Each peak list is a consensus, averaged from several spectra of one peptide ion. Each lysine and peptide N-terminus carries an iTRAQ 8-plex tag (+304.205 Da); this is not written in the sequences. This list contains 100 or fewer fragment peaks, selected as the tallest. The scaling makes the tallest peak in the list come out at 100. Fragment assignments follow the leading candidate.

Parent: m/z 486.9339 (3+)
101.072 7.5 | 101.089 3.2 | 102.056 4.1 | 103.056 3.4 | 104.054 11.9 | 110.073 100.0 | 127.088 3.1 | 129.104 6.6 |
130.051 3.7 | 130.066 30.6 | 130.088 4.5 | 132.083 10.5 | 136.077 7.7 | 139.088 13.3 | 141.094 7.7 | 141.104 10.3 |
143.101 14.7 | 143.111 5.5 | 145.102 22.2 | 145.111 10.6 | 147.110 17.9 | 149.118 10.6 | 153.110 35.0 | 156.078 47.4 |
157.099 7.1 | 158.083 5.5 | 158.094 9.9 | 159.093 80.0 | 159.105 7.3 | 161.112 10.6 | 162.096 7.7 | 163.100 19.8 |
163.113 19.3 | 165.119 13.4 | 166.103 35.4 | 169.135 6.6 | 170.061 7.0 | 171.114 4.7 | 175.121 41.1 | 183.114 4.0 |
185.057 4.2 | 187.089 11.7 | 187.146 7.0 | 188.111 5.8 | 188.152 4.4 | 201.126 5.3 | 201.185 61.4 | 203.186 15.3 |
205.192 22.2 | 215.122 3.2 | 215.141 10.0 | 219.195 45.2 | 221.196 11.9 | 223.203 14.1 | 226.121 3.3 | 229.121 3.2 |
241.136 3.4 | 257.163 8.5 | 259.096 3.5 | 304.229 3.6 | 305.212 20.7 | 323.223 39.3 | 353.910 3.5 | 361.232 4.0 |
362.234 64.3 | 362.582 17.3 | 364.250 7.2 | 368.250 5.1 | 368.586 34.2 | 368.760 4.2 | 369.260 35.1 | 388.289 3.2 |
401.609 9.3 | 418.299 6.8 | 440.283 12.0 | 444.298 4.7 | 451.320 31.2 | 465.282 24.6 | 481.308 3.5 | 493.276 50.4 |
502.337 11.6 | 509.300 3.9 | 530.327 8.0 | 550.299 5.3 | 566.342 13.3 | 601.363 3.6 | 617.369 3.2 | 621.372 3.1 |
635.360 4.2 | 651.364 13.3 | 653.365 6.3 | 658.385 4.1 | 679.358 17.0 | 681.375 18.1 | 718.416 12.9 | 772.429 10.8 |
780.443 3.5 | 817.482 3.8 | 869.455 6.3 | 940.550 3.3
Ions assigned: 451.320 = y(1); 566.342 = y(2); 681.375 = y(3); 780.443 = y(4); 362.234 = b(1); 493.276 = b(2); 679.358 = b(3); 465.282 = a(2); 651.364 = a(3); 104.054 = Imm-M; 159.093 = Imm-W; 305.212 = tag ion
Suggested sequence: GMWVDDK (prob. 99%)
Modified residues: only the fixed ones
Monoisotopic mass: 1457.7798 Da
Intensity explained: 24%
Backbone bonds with an ion: 6 of 6
Order not shown by the fragments: none

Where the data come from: Origin (species): Escherichia coli. Method used for fragmentation: HCD.